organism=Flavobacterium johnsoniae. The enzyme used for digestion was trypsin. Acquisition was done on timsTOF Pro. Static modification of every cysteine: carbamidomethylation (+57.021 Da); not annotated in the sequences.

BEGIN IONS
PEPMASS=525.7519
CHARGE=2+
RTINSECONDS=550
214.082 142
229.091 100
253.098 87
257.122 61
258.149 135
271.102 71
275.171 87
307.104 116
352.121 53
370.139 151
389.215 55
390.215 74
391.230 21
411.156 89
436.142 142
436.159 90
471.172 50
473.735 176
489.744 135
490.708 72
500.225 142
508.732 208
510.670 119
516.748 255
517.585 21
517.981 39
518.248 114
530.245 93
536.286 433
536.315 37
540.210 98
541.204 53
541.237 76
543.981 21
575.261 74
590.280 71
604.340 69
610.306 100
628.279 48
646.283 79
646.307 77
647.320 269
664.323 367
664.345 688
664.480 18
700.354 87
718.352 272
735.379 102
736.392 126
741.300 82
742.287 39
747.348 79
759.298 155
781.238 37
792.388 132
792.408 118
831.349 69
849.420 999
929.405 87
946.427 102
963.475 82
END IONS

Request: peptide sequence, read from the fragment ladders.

Precursor m/z = 525.7519, charge = 2+, neutral mass = 1049.489 Da.

Start at 19.018 (water plus a proton) and follow the y series from the C-terminus:
y? 275.171: +256.153 = perhaps K + Q (order unknown)
y? 389.215: +114.044 = N
y? 536.286: +147.071 = F
y? 664.345: +128.059 = Q
y? 735.379: +71.034 = A
y? 792.408: +57.029 = G
y? 849.420: +57.012 = G
y? 963.475: +114.055 = N
Interval from the last y ion to the full peptide (MH+): 87.02 = S

So far the sequence reads SNGGAQFN<256.153>, with masses in place of the unread parts.

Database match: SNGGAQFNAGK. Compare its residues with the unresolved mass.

AGK accounts for the 256.153 gap (calc. 256.154).
Calculated mass 1049.489 Da; observed 1049.489 Da.

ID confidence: confident, 99%
Explained peaks:
258.149 y3-NH3
275.171 y3
370.139 b5-NH3
389.215 y4
516.748 precursor-H2O^2
536.286 y5
647.320 y6-NH3
664.345 y6
718.352 y7-NH3
735.379 y7
759.298 b8-NH3
792.408 y8
849.420 y9
946.427 y10-NH3
963.475 y10